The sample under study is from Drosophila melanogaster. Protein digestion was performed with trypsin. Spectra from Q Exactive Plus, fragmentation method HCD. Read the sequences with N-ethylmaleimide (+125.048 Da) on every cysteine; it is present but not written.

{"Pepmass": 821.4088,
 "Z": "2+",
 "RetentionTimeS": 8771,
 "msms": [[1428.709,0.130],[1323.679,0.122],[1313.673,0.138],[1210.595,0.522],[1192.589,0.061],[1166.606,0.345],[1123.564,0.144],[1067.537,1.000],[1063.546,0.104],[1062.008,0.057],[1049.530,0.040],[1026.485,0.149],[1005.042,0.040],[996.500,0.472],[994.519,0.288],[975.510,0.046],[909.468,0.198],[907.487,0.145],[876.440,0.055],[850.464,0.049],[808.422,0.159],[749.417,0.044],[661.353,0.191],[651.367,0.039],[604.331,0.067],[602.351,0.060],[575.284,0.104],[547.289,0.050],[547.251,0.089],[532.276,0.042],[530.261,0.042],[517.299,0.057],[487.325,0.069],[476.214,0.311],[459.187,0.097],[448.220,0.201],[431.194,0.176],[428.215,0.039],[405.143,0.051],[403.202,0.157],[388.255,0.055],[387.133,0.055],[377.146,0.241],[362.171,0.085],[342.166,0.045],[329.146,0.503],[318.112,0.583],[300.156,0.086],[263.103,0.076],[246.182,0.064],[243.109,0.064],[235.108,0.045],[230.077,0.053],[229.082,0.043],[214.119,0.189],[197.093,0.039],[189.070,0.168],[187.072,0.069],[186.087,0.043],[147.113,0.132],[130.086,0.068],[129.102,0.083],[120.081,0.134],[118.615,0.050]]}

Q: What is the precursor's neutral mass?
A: Neutral mass = 2 × (m/z − 1.00728) = 1640.803 Da.

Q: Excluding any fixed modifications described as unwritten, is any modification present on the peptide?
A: None to report.

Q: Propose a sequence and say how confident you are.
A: VNDFVASTFGSEQLK (confident)

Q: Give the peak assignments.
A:
120.081	F immonium
129.102	y1-H2O
130.086	y1-NH3
147.113	y1
197.093	b2-NH3
214.119	b2
230.077	ND internal
235.108	DF-CO internal
263.103	DF internal
329.146	b3
362.171	DFV internal
377.146	NDF internal
388.255	y3
448.220	a4
459.187	b4-NH3
476.214	b4
517.299	y4
547.289	a5
575.284	b5
604.331	y5
661.353	y6
808.422	y7
909.468	y8
996.500	y9
1049.530	y10-H2O
1067.537	y10
1166.606	y11
1313.673	y12
1428.709	y13

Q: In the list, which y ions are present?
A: y1, y3, y4, y5, y6, y7, y8, y9, y10, y11, y12 and y13.

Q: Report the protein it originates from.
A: Unconventional myosin IC (Myo61F, Q23979), residues 881 to 895 (other genes whose proteins hold it: 1).